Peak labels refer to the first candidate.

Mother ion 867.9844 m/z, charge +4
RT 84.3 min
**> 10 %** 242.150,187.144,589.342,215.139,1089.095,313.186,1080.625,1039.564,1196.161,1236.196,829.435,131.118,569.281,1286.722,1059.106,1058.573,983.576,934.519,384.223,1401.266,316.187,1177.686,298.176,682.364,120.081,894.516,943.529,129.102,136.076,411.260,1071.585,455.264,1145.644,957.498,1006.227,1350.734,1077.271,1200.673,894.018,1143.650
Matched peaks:
- 983.576: y9
- 1080.625: y10
- 1177.686: y11
- 589.342: y11 2+
- 894.018: y17 2+
- 1143.650: y22 2+
- 1200.673: y23 2+
- 1236.196: y24 2+
- 242.150: b2
- 313.186: b3
- 384.223: b4
- 455.264: b5
- 129.102: y1-H2O
- 298.176: int(TLT-H2O)
- 316.187: int(TLT)
- 894.516: y17 2+ isotope
Peptide call: LQAAATLTEVANGIESLGVKPDLPPPPSKAPMKK
Est. probability: 0.90
Lower-ranked matches: none
Modifications: none
Formula: C155H262N40O47S
Precursor mass error: +0.7 ppm
Cleavages seen: 11 of 33
From protein: Host cell factor 1 (HCFC1, P51610)
Precursor neutral mass: 3467.908 Da
Order not fixed by the main ion series: L1-Q2, T6-V10, G13-L17, G18-L23, P26-K34

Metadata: The sample under study is from Homo sapiens. Recorded for this sample: extract: whole proteome; method: triplex SILAC (light/medium/heavy), basic reversed-phase fractionation, Q Exactive; silac mix: light DMSO, medium lenalidomide 1 uM, heavy lenalidomide 10 uM; fraction: 02. The proteins underwent trypsin digestion. These are HCD spectra.